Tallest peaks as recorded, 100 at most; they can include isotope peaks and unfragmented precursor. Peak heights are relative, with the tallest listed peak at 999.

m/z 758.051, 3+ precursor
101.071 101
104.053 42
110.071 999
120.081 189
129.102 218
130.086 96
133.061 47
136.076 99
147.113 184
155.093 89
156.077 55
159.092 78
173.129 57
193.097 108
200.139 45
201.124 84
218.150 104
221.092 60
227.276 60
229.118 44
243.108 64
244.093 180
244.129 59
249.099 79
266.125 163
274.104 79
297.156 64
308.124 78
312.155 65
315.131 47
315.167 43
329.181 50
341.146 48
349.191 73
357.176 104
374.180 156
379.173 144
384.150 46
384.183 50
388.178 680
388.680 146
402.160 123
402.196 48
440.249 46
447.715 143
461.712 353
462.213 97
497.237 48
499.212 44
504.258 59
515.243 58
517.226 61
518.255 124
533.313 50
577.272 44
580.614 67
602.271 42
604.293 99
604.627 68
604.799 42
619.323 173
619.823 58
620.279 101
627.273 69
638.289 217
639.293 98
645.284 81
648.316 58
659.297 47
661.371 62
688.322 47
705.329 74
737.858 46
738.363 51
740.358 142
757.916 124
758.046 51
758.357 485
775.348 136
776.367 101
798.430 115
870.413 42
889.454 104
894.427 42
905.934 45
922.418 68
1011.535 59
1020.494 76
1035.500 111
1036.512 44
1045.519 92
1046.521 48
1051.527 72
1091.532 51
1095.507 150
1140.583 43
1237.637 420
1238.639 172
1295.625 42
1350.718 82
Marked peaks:
  147.11 y1 +K
  218.15 y2 +A
  349.19 y3 +M
  533.31 y5 +AL
  661.37 y6 +Q
  798.43 y7 +H
  1011.54 y9 +NV
  1140.58 y10 +E
  1237.64 y11 +P
  619.32 y11^2
  1350.72 y12 +L
  266.13 b2 +HQ
  638.29 b6
  775.35 b7 +H
  388.18 b7^2
  922.42 b8 +F
  461.71 b8^2
  1035.50 b9 +L
  518.26 b9^2
  688.32 b12^2 +PEN
  737.86 b13^2 +V
  870.41 b15^2 +HQ
  905.93 b16^2 +A
  129.10 y1-18
  130.09 y1-17
  200.14 y2-18
  201.12 y2-17
  249.10 b2-17
  620.28 b6-18
  379.17 b7-18^2
  894.43 a8
  758.05 p^3
  244.09 int. EN
  341.15 int. PEN
  577.27 int. PENVH
  705.33 int. PENVHQ
  101.07 Imm-Q
  104.05 Imm-M
  110.07 Imm-H
  120.08 Imm-F
  388.68 b7^2+i
  462.21 b8^2+i
  619.82 y11^2+i
  639.29 b6+i
  738.36 b13^2+i
  1036.51 b9+i
  1238.64 y11+i
What it could be:
1. HQGDVTHFLPENVHQALMAK - confident
Modified residues: none | Calculated mass: 2271.1219 Da | Matched intensity: 61% | Bonds covered: 15 of 19 | Precursor neutral mass: 2271.131 Da | Residues the ladder does not order: H1-Q2, G3-T6

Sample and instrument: Digestion was done with trypsin. Acquired with HCD fragmentation.